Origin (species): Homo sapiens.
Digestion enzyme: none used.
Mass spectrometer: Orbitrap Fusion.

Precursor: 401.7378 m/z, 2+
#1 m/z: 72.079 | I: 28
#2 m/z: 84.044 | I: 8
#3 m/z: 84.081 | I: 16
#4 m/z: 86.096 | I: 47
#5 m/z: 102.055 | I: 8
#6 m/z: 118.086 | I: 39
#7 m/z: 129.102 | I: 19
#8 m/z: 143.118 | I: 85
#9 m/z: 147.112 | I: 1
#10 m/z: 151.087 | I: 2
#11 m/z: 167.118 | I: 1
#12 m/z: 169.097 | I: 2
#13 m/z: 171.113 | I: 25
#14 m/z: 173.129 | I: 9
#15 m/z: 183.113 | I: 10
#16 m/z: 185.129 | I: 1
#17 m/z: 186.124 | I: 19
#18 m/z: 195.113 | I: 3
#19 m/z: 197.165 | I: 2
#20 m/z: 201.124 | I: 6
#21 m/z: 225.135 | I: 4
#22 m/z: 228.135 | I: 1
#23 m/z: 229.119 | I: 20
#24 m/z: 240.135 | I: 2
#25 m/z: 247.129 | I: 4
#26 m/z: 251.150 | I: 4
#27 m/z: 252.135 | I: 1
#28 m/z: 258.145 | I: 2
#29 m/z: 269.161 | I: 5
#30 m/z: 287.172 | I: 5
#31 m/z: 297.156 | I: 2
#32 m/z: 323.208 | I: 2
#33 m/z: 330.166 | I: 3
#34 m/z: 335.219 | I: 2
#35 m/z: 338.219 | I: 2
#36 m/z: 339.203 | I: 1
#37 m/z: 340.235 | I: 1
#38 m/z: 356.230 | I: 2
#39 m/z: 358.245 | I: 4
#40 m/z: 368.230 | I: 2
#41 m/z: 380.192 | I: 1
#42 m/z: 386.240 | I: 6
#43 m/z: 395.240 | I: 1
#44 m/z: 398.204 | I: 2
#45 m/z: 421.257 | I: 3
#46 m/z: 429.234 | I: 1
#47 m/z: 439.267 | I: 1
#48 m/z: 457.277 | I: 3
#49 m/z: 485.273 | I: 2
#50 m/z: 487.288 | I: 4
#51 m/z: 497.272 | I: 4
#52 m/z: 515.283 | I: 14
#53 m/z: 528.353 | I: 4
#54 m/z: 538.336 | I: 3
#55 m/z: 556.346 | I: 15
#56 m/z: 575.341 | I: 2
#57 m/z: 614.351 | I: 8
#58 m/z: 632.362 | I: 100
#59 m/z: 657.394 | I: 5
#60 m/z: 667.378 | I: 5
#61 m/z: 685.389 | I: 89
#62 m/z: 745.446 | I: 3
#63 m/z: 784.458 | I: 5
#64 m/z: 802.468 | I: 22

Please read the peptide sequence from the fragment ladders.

The neutral mass is 801.461 Da for the 2+ precursor at m/z 401.7378.

y ions: C-terminus first, starting mass water plus a proton (19.018):
y1 118.086: +99.068 = V
y2 247.129: +129.043 = E
y 575.341: +328.212 = an unread stretch
y 632.362: +57.021 = G
y 745.446: +113.084 = L/I
Step from the last y ion to MH+: 57.02 = G

For the b series, read from the N-terminus and start from a proton (1.007):
b2 171.113: +170.106 = possibly A + V, or G + L/I
b3 228.135: +57.022 = G
b4 356.230: +128.095 = K
b5 457.277: +101.047 = T
b6 556.346: +99.069 = V
b7 685.389: +129.043 = E
Remaining mass between the last b ion and MH+ - H2O: 99.07 = V

GLGKTVEV matches; calculated mass 801.460 Da. Note that the steps do not separate L from I.

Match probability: 99%
Assignments: 72.079 Imm-V, 84.044 Imm-E-H2O, 84.081 Imm-K-NH3, 86.096 Imm-L/I, 102.055 Imm-E, 118.086 y1, 143.118 a2, 171.113 b2, 173.129 internal TV-CO, 183.113 internal TV-H2O, 186.124 internal GK, 201.124 internal TV, 228.135 b3, 229.119 y2-H2O, 247.129 y2, 269.161 internal GKT-H2O, 287.172 internal GKT, 330.166 internal TVE, 338.219 b4-H2O, 339.203 b4-NH3, 356.230 b4, 386.240 internal GKTV, 429.234 y4-H2O, 439.267 b5-H2O, 457.277 b5, 528.353 a6, 538.336 b6-H2O, 556.346 b6, 575.341 y5, 614.351 y6-H2O, 632.362 y6, 657.394 a7, 667.378 b7-H2O, 685.389 b7, 745.446 y7, 802.468 p